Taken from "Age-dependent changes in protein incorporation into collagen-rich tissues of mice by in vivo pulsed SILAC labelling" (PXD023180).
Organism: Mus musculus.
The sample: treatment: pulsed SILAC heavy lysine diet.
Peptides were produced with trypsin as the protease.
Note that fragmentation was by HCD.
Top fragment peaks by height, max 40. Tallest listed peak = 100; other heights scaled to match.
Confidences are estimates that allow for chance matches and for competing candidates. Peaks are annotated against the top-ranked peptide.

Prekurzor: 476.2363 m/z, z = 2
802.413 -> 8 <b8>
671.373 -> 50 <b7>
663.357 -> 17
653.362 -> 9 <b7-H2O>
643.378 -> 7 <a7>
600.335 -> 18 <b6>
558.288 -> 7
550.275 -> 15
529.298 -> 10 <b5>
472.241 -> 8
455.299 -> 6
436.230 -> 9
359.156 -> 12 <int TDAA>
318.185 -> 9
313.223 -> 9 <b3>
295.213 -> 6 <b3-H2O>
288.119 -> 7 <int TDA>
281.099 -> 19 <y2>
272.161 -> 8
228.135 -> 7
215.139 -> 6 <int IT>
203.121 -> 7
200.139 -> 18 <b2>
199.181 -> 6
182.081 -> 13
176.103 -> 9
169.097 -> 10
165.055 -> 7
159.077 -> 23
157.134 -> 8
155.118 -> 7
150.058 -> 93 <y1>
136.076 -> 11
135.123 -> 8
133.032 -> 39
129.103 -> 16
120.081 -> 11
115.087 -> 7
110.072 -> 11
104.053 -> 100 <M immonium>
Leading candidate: KAITDAAMM, 0.99
Mods: none
Chemical formula: C39H70N10O13S2
Calculated mass: 950.4565 Da
Mass error: +1.6 ppm
Backbone bonds with an ion: 6 of 8
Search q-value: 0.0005
Observed mass: 950.458 Da
Cleavage: one end was not made by the enzyme